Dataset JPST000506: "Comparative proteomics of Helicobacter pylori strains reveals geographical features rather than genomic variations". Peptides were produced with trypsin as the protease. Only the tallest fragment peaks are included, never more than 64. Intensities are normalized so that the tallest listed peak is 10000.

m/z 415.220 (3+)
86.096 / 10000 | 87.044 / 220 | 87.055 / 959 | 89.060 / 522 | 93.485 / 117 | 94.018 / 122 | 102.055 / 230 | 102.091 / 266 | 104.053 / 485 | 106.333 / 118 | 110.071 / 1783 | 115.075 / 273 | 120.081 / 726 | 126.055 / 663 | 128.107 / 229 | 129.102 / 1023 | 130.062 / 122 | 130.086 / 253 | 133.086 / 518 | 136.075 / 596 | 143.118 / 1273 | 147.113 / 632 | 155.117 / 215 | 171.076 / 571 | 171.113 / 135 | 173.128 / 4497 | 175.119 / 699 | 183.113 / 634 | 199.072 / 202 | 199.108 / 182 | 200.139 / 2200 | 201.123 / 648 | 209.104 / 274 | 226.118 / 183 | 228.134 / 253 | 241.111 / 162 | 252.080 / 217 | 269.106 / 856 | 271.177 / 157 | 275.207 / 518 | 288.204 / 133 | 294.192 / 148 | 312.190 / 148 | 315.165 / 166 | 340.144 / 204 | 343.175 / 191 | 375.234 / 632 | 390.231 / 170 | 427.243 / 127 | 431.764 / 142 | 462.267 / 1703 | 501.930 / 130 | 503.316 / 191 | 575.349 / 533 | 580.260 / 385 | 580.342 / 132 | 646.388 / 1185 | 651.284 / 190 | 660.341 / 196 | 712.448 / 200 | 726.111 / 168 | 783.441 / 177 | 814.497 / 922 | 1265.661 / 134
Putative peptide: ESLMHAISSIR
Chance of being right: 0.99
Other possibilities: none in contention
Modified residues: none | Formula: C52H90N16O17S | From protein: Methionine aminopeptidase (map, Q9ZJT0) | Organism: Helicobacter pylori
Assigned peaks: 175.12 y1 +R, 288.20 y2 +I, 375.23 y3 +S, 462.27 y4 +S, 575.35 y5 +I, 646.39 y6 +A, 783.44 y7 +H, 271.18 y2-NH3, 199.07 b2-H2O, 580.26 b5-H2O, 651.28 b6-H2O, 102.06 a1, 173.13 int. SL-CO, 183.11 int. SL-H2O, 201.12 int. SL, 209.10 int. HA, 241.11 int. MH-CO, 269.11 int. MH, 340.14 int. MHA, 86.10 L/I immonium, 104.05 M immonium, 110.07 H immonium